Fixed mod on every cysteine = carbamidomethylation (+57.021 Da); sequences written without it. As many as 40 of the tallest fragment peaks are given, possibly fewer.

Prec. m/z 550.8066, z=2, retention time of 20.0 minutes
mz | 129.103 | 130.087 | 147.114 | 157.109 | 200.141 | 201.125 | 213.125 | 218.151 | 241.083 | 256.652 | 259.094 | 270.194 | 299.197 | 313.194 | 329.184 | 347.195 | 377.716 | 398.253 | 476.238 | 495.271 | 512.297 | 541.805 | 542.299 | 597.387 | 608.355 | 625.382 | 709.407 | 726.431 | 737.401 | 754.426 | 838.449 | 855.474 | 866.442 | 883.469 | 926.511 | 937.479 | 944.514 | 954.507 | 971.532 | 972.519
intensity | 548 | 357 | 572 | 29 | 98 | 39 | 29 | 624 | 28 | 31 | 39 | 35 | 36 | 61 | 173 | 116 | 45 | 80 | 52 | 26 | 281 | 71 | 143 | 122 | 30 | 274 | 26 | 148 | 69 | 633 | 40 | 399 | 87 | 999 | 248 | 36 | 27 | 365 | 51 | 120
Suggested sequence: RLQNLEEAK (99%)
Modified residues: none
Theoretical neutral mass: 1099.5986 Da
Stretches of unproven order: none
Peak assignments: 883.469 (b7), 754.426 (b6), 218.151 (y2), 147.114 (y1), 129.103 (y1-H2O), 855.474 (a7), 954.507 (b8), 130.087 (y1-NH3), 512.297 (b4), 625.382 (b5), 926.511 (a8), 329.184 (y3-H2O), 726.431 (a6), 542.299 (precursor-NH3²⁺), 597.387 (a5), 347.195 (y3), 200.141 (y2-H2O), 866.442 (b7-NH3), 398.253 (b3), 541.805 (precursor-H2O²⁺), 737.401 (b6-NH3), 313.194 (b5²⁺), 476.238 (y4), 377.716 (b6²⁺), 259.094 (int(EE)), 201.125 (y2-NH3), 937.479 (b8-NH3), 270.194 (b2), 256.652 (b4²⁺), 608.355 (b5-NH3), 241.083 (int(EE-H2O)), 944.514 (y8), 495.271 (b4-NH3)

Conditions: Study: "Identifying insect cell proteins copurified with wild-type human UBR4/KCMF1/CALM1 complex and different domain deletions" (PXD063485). Source species: Trichoplusia ni. Sample conditions: strain: High Five cells; material: purified recombinant human UBR4/KCMF1/CALM1 complex with copurified insect proteins; extract: HisTrap affinity and size-exclusion purification. Digested with trypsin. Precursors were fragmented using HCD; instrument: Orbitrap Exploris 480.